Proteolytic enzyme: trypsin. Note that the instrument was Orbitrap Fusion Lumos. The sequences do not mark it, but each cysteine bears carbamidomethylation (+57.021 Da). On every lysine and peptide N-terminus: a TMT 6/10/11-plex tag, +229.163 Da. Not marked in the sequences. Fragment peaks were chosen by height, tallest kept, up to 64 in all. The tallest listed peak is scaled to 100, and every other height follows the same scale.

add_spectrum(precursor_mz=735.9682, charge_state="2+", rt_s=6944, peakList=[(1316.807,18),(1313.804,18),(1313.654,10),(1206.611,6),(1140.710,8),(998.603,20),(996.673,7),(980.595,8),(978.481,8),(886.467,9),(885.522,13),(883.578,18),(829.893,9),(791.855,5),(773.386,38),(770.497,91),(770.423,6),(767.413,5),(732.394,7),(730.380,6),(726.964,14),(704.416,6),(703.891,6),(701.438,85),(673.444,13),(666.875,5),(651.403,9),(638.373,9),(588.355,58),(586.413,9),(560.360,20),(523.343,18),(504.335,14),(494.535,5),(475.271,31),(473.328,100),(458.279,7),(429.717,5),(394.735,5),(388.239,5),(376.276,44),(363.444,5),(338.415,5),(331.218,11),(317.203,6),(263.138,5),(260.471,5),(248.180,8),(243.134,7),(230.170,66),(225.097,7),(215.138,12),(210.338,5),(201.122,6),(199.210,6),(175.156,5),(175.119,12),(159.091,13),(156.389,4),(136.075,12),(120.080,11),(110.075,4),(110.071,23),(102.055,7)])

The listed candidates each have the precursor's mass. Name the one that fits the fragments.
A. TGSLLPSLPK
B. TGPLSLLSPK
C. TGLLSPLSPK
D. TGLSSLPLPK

A = TGSLLPSLPK. b and y ions matched in the spectrum: 15 for A, 8 for B, 10 for C and 10 for D.

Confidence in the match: 99%
Matched peaks: 376.276 is y(1), 473.328 is y(2), 586.413 is y(3), 673.444 is y(4), 770.497 is y(5), 883.578 is y(6), 996.673 is y(7), 1140.710 is y(9), 331.218 is b(1), 388.239 is b(2), 475.271 is b(3), 588.355 is b(4), 701.438 is b(5), 885.522 is b(7), 998.603 is b(8), 980.595 is b(8)-H2O, 560.360 is a(4), 726.964 is precursor-H2O++, 201.122 is int SL, 230.170 is intact tag